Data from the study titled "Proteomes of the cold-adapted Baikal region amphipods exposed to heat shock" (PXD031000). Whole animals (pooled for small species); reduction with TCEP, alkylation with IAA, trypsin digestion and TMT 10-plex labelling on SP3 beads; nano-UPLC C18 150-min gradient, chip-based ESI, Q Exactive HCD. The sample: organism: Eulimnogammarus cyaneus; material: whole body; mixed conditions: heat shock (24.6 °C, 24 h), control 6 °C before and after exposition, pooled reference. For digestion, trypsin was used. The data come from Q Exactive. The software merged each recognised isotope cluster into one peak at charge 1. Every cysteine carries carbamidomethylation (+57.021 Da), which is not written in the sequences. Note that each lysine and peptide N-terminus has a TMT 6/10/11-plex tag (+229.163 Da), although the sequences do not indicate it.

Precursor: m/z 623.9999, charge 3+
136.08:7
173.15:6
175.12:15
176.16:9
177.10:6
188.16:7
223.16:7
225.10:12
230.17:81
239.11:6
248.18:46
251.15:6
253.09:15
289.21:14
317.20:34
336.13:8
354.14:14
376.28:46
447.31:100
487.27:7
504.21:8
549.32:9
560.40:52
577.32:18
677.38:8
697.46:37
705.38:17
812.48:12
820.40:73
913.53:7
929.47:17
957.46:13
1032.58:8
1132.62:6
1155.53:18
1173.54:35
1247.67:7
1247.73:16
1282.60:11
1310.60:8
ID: SPYQDHTDHLAK 99%
Monoisotopic mass: 1868.9787 Da
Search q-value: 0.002
Order not shown by the fragments: P2-Y3
Peak labels: 136.08 imm(Y) | 223.16 int(HL-CO) | 225.10 int(DH-CO) | 230.17 tag ion | 239.11 int(HT) | 251.15 int(HL) | 253.09 int(DH) | 289.21 a1 | 317.20 b1 | 336.13 int(DHT-H2O) | 354.14 int(DHT) | 376.28 y1 | 447.31 y2 | 504.21 int(PYQD) | 549.32 a3 | 560.40 y3 | 577.32 b3 | 677.38 a4 | 697.46 y4 | 705.38 b4 | 812.48 y5 | 820.40 b5 | 913.53 y6 | 929.47 a6 | 957.46 b6 | 1032.58 y7-H2O | 1155.53 b8-H2O | 1173.54 b8 | 1282.60 a9 | 1310.60 b9